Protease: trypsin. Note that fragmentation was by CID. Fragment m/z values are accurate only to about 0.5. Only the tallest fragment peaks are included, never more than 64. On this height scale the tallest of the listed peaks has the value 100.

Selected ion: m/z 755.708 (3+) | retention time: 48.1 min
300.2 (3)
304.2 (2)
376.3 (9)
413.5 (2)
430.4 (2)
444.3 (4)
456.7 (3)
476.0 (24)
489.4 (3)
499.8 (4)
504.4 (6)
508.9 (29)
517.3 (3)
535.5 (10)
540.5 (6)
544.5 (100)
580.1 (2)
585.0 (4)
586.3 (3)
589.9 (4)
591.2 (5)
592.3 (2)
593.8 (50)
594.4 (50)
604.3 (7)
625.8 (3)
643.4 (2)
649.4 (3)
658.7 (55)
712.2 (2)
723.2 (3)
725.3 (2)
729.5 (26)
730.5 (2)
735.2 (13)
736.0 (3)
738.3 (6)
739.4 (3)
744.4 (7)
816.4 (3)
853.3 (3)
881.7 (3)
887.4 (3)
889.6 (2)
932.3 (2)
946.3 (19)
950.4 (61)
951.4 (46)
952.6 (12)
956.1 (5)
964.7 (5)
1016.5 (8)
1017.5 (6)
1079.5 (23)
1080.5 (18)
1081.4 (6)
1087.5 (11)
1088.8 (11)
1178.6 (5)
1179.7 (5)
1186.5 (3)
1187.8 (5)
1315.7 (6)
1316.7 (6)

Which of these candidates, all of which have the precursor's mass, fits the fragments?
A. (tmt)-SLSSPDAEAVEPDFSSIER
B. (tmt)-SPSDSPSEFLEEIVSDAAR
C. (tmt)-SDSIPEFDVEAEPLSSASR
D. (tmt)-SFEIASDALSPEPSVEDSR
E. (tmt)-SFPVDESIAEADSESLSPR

A
The number of matched b and y ions is 21 for A, 4 for B, 1 for C, 3 for D and 1 for E.

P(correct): 99%
Peaks accounted for:
304.2: y2
504.4: y4
738.3: y6
853.3: y7
950.4: y8
476.0: y8²⁺
1079.5: y9
1178.6: y10
589.9: y10²⁺
725.3: y13²⁺
430.4: b2
517.3: b3
604.3: b4
816.4: b6
887.4: b7
1016.5: b8
508.9: b8²⁺
1087.5: b9
544.5: b9²⁺
1186.5: b10
593.8: b10²⁺
1315.7: b11
658.7: b11²⁺
586.3: b4-H2O
535.5: b9-H2O²⁺
649.4: b11-H2O²⁺
489.4: a3
739.4: y6 13C
951.4: y8 13C
1017.5: b8 13C
1080.5: y9 13C